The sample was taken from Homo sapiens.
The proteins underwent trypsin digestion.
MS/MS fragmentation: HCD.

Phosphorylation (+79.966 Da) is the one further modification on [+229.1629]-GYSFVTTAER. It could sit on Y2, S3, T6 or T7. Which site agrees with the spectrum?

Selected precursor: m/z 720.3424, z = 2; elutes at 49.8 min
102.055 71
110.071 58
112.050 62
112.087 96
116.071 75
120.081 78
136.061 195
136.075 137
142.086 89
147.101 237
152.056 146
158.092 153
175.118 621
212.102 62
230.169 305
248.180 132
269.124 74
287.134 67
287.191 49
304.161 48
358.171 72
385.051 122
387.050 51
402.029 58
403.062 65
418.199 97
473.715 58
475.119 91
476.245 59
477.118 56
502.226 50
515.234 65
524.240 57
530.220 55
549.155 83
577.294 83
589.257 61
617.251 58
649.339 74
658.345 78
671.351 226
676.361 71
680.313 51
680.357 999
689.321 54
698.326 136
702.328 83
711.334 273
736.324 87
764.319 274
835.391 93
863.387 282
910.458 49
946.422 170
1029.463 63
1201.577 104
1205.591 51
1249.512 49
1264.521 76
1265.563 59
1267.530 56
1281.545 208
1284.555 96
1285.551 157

site: Y2 | peptide: [+229.1629]-GY[+79.9663]SFVTTAER. Modification at Y2 explains b2 at 530.220 and y8 at 910.458; modification at S3 does not. Localization to Y2 is in line with y5 at 577.294, b4 at 764.319 and b5 at 863.387; localization to T6 is not. ion(s): y5 at 577.294, b4 at 764.319 and b5 at 863.387 | fits: Y2 | does not fit: T7.

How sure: secure, 99%
Ions assigned: 102.055: immonium E | 112.087: immonium R-NH3 | 120.081: immonium F | 136.075: immonium Y | 158.092: y1-NH3 | 175.118: y1 | 230.169: tag ion | 287.134: y2-NH3 | 287.191: b1 | 304.161: y2 | 358.171: y3-NH3 | 476.245: y4 | 502.226: a2 | 530.220: b2 | 577.294: y5 | 589.257: a3 | 617.251: b3 | 658.345: y6-H2O | 671.351: p-H3PO4^2 | 676.361: y6 | 711.334: p-H2O^2 | 736.324: a4 | 764.319: b4 | 835.391: a5 | 863.387: b5 | 910.458: y8 | 946.422: b6-H2O | 1265.563: b9